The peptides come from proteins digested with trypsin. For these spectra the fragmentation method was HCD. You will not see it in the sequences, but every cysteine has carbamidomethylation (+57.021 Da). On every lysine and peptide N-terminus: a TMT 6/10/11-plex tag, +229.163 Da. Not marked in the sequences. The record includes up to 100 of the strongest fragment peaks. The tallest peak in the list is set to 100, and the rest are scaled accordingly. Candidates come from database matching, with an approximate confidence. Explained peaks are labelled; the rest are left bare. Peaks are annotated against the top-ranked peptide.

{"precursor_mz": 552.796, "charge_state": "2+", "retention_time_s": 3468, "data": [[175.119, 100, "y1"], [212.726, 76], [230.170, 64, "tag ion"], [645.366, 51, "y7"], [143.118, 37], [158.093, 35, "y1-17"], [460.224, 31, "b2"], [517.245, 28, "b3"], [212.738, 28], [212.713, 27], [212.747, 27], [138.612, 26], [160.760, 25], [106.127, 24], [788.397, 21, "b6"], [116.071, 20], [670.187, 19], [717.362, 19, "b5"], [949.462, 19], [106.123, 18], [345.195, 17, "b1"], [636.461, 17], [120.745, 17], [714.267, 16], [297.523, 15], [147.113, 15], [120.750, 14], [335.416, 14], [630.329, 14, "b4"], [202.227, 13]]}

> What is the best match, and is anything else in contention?
DDGLSAAAR (near certain)

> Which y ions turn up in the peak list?
y1 and y7.

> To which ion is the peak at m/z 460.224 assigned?
The ion b2 accounts for m/z 460.224: the first 2 residues (DD), charge 1+.

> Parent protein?
Small EDRK-rich factor 2 (SERF2, P84101), residues 28 to 36.

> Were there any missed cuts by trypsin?
Missed sites: 0.